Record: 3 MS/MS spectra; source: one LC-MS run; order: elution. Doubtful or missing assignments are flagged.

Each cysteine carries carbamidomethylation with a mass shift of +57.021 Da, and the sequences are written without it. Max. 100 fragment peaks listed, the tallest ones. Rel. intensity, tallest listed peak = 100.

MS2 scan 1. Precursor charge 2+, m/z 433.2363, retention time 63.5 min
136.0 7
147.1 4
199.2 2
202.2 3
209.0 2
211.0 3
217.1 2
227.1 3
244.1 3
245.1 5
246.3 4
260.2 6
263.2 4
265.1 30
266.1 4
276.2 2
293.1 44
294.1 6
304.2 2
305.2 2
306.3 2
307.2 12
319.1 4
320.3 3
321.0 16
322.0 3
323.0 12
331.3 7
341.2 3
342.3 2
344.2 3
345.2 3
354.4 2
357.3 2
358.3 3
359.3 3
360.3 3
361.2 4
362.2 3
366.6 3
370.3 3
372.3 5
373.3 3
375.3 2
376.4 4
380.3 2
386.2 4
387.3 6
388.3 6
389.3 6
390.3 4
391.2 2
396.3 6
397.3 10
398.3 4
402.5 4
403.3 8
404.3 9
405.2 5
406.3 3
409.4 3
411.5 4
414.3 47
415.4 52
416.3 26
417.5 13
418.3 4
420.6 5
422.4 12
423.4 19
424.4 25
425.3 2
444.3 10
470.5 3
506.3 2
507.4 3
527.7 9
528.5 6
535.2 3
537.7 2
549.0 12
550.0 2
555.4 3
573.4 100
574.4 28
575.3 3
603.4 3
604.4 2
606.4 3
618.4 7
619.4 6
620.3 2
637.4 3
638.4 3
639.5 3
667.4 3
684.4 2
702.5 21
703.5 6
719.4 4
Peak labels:
mz,ion
147.1,y1
331.3,y3
444.3,y4
573.4,y5
293.1,b2
422.4,b3
535.2,b4
555.4,y5-H2O
404.3,b3-H2O
265.1,a2
424.4,p-H2O(2+)
574.4,y5 iso1
Proposed sequence: EYELLAK, less likely, 35% / YEELLAK, less likely, 30%
The peaks leave doubt about the order of one residue pair.

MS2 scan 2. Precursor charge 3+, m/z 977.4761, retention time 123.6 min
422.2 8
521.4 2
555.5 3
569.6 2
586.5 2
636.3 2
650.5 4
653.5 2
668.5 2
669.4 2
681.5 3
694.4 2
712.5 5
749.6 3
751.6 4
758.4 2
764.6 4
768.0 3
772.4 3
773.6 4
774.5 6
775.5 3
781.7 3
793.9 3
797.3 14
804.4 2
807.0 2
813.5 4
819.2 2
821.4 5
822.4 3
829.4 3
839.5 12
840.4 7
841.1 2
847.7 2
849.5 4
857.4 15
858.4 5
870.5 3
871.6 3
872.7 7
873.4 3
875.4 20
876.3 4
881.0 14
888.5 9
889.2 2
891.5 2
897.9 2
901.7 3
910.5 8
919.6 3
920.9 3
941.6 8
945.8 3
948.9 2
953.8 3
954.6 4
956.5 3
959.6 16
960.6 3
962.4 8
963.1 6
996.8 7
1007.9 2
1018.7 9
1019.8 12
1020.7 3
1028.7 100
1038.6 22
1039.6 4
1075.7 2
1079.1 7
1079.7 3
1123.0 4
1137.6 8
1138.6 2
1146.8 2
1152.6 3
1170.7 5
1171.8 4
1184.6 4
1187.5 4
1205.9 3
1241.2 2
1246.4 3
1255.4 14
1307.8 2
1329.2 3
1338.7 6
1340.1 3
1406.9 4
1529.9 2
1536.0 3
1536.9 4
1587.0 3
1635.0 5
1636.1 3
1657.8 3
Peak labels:
mz,ion
422.2,y3
521.4,y4
910.5,y7
1038.6,y9
1137.6,y10
1307.8,y12
881.0,y17(2+)
1028.7,y20(2+)
1079.1,y21(2+)
774.5,b8
875.4,b9
1170.7,b12
1338.7,b14
1536.9,b16
1255.4,b26(2+)
1019.8,y20-H2O(2+)
857.4,b9-H2O
1152.6,b12-H2O
888.5,b19-H2O(2+)
797.3,y6 or y15(2+)
775.5,b8 iso1
876.3,b9 iso1
1039.6,y9 iso1
1138.6,y10 iso1
1171.8,b12 iso1
Proposed sequence: SVADGQESTPPTPAPTSGIVGALM(+15.99)EVM(+15.99)QK, almost certain, 99%
Mods: oxidation on M24 and oxidation on M27; Monoisotopic mass: 2929.4049 Da; Backbone bonds with an ion: 11 of 28; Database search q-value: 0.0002; Organism: Homo sapiens

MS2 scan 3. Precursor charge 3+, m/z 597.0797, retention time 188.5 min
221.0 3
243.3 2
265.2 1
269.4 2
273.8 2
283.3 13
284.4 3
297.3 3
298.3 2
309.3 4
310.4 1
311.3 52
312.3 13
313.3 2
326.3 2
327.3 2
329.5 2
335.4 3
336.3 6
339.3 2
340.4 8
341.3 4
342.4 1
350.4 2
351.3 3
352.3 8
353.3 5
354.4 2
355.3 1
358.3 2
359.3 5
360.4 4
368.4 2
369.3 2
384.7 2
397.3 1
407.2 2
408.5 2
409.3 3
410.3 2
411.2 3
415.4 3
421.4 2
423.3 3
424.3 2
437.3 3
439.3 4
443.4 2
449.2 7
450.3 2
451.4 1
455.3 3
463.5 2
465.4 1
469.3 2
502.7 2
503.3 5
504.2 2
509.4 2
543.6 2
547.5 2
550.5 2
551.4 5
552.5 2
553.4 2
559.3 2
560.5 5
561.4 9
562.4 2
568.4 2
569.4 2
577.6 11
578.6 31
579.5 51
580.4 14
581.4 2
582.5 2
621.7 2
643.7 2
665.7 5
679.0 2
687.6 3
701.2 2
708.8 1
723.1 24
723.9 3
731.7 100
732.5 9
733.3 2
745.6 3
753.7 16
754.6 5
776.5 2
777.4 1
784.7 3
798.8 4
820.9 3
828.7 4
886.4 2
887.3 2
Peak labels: no assignments
Proposed sequence: no reliable match

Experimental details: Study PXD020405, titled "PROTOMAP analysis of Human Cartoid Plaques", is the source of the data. The sample was sourced from Homo sapiens. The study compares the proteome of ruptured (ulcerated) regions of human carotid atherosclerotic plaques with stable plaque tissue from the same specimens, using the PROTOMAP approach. Conditions of this sample: material: carotid atherosclerotic plaque tissue; clinical group: carotid atherosclerosis; method: SDS-PAGE in-gel tryptic digest, label-free LC-MS/MS; fraction: gel band 8. The proteins underwent trypsin digestion. Fragmentation was carried out by CID. Fragment masses are of low resolution, good to about 0.5 m/z.